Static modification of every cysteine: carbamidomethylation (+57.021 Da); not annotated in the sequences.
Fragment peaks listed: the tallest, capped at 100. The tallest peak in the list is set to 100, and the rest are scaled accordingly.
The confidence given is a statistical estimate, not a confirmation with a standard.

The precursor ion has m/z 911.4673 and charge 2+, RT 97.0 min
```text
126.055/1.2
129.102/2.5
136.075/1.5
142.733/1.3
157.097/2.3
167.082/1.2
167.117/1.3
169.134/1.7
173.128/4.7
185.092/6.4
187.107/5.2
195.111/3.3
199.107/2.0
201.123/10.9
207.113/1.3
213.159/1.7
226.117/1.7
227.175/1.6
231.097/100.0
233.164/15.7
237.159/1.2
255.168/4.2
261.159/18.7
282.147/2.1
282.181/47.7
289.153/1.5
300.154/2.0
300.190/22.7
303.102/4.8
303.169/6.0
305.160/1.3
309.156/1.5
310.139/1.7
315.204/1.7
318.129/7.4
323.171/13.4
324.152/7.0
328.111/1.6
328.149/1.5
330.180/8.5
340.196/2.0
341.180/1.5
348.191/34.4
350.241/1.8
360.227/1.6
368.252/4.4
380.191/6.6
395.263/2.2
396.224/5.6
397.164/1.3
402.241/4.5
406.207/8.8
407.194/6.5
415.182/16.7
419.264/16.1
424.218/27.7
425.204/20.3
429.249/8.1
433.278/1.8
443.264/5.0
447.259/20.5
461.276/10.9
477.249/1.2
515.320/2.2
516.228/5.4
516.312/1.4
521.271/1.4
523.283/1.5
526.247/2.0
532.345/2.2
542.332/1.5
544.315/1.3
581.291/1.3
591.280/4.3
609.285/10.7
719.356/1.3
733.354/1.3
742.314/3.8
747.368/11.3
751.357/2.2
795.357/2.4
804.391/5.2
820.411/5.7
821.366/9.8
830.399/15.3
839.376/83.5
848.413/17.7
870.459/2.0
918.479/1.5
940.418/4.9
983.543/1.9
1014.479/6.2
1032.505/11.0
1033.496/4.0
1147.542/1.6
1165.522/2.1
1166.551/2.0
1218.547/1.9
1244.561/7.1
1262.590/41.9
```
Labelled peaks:
mz,ion
231.097,y2 +PD
318.129,y3 +S
415.182,y4 +P
516.228,y5 +T
742.314,y7 +PE
839.376,y8 +P
940.418,y9 +T
1165.522,y11 +PQ
1262.590,y12 +P
187.107,b2 +VS
300.190,b3 +L
447.259,b4 +F
983.543,b9
397.164,y4-18
821.366,y8-18
1147.542,y11-18
1244.561,y12-18
282.181,b3-18
429.249,b4-18
542.332,b5-18
419.264,a4
157.097,int. PS-28
167.082,int. PS-18
167.117,int. PP-28
173.128,int. SL-28
185.092,int. PS
195.111,int. PP
199.107,int. TP
201.123,int. SL
226.117,int. PQ
233.164,int. LF-28
261.159,int. LF
310.139,int. PET-18
323.171,int. PPQ
324.152,int. PPE
328.149,int. PET
330.180,int. SLF-18
348.191,int. SLF
424.218,int. PPQT
425.204,int. TPPE
461.276,int. SLFI
521.271,int. PPQTP
609.285,int. PPETPS
Leading candidate: VSLFIPPQTPPETPSPD, probability 99%
Modifications: none
Elemental formula: C84H128N18O27
Calculated mass: 1820.9196 Da
Precursor mass error: +0.2 ppm
Intensity explained: 75%
Observed mass: 1820.920 Da
Order not shown by the fragments: V1-S2, P7-Q8, P11-E12, P16-D17

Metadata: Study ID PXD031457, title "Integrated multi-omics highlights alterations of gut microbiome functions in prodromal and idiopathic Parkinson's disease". Sample conditions: organism: human gut metagenome; material: feces; clinical group: idiopathic REM sleep behaviour disorder. Enzyme used for proteolysis: trypsin. Analysis was carried out on Q Exactive HF.